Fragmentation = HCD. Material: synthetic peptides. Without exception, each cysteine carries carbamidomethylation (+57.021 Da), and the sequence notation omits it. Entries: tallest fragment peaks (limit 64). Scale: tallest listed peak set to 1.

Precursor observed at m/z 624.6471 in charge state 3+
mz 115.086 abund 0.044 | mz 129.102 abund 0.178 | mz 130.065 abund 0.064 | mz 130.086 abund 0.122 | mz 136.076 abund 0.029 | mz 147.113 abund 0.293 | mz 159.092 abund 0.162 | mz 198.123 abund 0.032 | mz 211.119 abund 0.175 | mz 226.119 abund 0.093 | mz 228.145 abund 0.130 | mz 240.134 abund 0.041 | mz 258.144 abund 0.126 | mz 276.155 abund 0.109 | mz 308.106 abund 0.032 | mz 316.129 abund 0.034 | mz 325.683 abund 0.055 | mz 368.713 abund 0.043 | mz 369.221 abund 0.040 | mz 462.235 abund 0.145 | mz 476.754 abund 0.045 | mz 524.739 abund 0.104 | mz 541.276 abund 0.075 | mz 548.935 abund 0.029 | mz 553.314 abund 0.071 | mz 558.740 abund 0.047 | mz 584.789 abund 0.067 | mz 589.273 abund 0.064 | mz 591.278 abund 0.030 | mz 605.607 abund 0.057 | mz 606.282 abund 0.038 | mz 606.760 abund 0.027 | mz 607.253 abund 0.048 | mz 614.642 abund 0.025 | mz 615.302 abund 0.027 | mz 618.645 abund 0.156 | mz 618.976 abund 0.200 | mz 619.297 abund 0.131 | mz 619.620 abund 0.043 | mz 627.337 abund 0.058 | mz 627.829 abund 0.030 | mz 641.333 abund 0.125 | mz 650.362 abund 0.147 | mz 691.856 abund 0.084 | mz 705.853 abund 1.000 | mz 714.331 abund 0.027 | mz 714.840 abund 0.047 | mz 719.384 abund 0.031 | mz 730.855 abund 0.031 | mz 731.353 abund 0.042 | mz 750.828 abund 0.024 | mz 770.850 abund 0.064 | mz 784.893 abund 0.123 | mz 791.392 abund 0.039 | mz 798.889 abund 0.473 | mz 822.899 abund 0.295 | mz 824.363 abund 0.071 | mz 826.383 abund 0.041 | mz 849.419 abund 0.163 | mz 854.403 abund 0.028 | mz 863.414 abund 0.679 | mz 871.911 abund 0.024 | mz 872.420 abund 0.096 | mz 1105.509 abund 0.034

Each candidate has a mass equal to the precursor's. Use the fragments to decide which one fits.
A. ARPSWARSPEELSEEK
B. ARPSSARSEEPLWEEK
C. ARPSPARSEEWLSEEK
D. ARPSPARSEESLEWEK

The peptide is ARPSPARSEESLEWEK (D).

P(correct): 99%
Explained peaks:
b13 2+: 705.853
b15 2+: 863.414
b14 2+: 798.889
y14 2+: 822.899
y1: 147.113
precursor-NH3 3+: 618.976
y1-H2O: 129.102
b2-NH3: 211.119
immonium W: 159.092
precursor-H2O 3+: 618.645
y3: 462.235
b2: 228.145
y2-H2O: 258.144
b12 2+: 641.333
y1-NH3: 130.086
y2: 276.155
b10 2+: 541.276
b11 2+: 584.789
b9 2+: 476.754
b7 2+: 368.713
y12 2+ M+1: 731.353
y6: 791.392
int EW: 316.129
y12 2+: 730.855
y4: 591.278
y14 3+: 548.935
b15-H2O 2+: 854.403